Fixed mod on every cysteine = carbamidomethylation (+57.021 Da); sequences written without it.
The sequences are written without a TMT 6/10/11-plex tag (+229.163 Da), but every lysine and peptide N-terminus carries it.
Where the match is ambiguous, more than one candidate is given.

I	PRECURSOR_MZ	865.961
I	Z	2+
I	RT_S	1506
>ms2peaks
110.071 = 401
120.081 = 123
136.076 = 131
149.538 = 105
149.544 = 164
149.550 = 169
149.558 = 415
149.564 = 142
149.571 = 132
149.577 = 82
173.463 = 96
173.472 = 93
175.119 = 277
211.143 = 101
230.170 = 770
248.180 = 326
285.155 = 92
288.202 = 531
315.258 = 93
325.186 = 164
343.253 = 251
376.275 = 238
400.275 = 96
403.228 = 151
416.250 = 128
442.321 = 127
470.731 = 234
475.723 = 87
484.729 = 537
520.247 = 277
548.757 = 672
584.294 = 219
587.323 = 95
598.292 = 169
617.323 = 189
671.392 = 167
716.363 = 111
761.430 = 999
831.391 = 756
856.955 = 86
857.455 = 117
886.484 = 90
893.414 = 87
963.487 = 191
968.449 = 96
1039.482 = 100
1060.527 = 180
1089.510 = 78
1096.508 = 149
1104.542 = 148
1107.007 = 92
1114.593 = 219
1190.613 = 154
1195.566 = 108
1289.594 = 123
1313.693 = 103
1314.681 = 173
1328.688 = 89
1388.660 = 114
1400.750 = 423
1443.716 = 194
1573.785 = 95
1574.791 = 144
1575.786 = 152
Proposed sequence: LVGGDSAGIDVDDLR
Match confidence: 99%
Modified residues: only the fixed ones; Molecular formula: C70[13C]4H124N19[15N]O27; Calculated monoisotopic mass: 1729.9049 Da; Backbone bonds with an ion: 8 of 14; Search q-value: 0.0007; Protein: HECT-type E3 ubiquitin transferase (CTHT_0042980, G0SAP1); Residues: 1020-1034; Species: Chaetomium thermophilum; Measured neutral mass: 1729.907 Da; Order not fixed by the main ion series: G3-D5, S6-G8, I9-D10, V11-D12
Interpreted peaks: y1 = 175.12, tag ion = 230.17, y2 = 288.20, a1 = 315.26, b1 = 343.25, y3 = 403.23, b2 = 442.32, y5 = 617.32, b5 = 671.39, parent-H2O^2+ = 856.96, parent-H2O^2+ isotope = 857.46, b8 = 886.48, y10 = 1060.53, b10 = 1114.59, y13 = 1289.59, b12 = 1328.69, y14 = 1388.66, b13 = 1443.72

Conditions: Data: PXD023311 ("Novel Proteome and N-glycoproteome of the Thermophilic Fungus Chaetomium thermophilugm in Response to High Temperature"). Sampled organism(s): Thermochaetoides thermophila. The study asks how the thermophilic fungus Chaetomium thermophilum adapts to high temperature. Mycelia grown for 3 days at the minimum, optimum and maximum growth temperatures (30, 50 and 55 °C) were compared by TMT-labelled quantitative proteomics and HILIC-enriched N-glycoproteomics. Conditions of this sample: strain: CGMCC 3.17990; material: mycelium; medium: CCM medium; time: 3 days growth; temperature: 30, 50 and 55 °C mixed in one TMT set; fraction: 5. Enzyme: trypsin. The measurements used Q Exactive Plus as the mass spectrometer and HCD for fragmentation.